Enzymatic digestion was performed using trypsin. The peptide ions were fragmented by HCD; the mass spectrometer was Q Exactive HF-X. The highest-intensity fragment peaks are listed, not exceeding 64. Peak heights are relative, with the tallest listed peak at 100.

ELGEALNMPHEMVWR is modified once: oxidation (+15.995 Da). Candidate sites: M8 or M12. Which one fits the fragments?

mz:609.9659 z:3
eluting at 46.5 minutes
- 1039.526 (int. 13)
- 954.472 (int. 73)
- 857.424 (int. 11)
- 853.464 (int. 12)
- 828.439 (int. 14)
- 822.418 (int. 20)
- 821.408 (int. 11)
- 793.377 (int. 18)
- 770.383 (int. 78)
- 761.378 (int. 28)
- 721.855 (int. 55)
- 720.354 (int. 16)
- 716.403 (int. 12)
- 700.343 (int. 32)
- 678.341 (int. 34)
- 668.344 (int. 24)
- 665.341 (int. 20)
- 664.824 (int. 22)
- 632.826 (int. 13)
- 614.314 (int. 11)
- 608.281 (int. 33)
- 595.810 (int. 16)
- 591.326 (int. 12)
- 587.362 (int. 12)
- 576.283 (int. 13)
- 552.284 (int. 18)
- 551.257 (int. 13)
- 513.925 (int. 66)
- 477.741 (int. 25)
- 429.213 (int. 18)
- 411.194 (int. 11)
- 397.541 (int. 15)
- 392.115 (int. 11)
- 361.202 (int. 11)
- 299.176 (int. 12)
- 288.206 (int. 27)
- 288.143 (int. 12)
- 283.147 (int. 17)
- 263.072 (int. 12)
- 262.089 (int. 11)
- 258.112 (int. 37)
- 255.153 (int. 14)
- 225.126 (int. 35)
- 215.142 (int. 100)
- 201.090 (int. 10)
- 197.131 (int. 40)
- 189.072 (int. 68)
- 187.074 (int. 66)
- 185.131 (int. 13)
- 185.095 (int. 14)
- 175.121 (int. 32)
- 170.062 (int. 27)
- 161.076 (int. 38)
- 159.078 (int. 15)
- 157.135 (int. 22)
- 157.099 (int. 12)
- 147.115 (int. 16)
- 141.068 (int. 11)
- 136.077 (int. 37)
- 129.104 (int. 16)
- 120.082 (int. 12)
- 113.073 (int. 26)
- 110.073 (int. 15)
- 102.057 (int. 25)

The location is M8: ELGEALNM[+15.9949]PHEMVWR. Localization to M8 is in line with y6++ at 429.213, y7++ at 477.741 and y7 at 954.472; localization to M12 is not.

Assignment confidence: firm
Peak assignments: 102.057: a1; 110.073: immonium H; 175.121: y1; 215.142: a2; 225.126: b2-H2O; 258.112: GEA internal; 299.176: ALN internal; 361.202: y2; 411.194: b4-H2O; 429.213: y6++; 477.741: y7++; 551.257: y8++; 576.283: y9-CH4SO++; 608.281: y9++; 632.826: y10-CH4SO++; 664.824: y10++; 668.344: y11-CH4SO++; 700.343: y11++; 720.354: y5; 761.378: y13-CH4SO++; 793.377: y13++; 857.424: y6; 954.472: y7
Looks chimeric with: GMVPSGASTGEHEAVELR (3+, m/z 609.63): 189.072: b2; 288.143: b3; 288.206: y2; 587.362: y5; 716.403: y6; 853.464: y7; 1039.526: y9